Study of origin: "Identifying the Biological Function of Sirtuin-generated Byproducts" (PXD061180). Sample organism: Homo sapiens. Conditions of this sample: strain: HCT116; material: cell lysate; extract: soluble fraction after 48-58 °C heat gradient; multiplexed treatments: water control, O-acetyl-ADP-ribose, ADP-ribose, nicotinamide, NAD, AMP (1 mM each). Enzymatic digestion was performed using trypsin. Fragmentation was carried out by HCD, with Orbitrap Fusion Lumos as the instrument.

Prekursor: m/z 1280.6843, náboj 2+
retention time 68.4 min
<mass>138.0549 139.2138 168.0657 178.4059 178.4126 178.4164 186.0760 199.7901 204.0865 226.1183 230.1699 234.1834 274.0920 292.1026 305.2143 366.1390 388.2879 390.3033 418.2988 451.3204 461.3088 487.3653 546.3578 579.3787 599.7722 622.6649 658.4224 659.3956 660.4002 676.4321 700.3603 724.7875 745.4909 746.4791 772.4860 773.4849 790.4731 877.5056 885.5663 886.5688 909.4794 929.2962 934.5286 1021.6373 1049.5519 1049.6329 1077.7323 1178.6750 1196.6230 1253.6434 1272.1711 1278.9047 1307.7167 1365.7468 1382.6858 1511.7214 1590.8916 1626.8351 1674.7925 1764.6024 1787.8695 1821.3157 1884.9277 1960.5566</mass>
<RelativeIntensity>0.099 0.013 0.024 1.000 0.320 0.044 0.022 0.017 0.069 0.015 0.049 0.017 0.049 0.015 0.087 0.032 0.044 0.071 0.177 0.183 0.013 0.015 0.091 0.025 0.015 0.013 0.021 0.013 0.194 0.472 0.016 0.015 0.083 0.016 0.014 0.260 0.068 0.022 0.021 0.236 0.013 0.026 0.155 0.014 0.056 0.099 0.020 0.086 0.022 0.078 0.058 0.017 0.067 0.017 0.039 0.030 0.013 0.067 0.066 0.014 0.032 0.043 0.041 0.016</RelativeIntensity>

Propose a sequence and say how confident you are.
1. (+304.21)-IQNIIYEEGFDGSNPQK(+304.21) | 99%

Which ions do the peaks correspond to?
451.3204 y(1) | 579.3787 y(2) | 676.4321 y(3) | 790.4731 y(4) | 877.5056 y(5) | 934.5286 y(6) | 1049.5519 y(7) | 1196.6230 y(8) | 1253.6434 y(9) | 1382.6858 y(10) | 1511.7214 y(11) | 1674.7925 y(12) | 1787.8695 y(13) | 418.2988 b(1) | 546.3578 b(2) | 660.4002 b(3) | 773.4849 b(4) | 886.5688 b(5) | 1049.6329 b(6) | 1178.6750 b(7) | 1307.7167 b(8) | 1626.8351 b(11) | 1884.9277 b(14) | 658.4224 y(3)-H2O | 390.3033 a(1) | 745.4909 a(4) | 1021.6373 a(6) | 1272.1711 parent-NH3++ | 226.1183 internal PQ | 305.2143 whole tag

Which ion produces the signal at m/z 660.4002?
m/z 660.4002 is due to b(3), that is, the first 3 residues (IQN), charge 1+.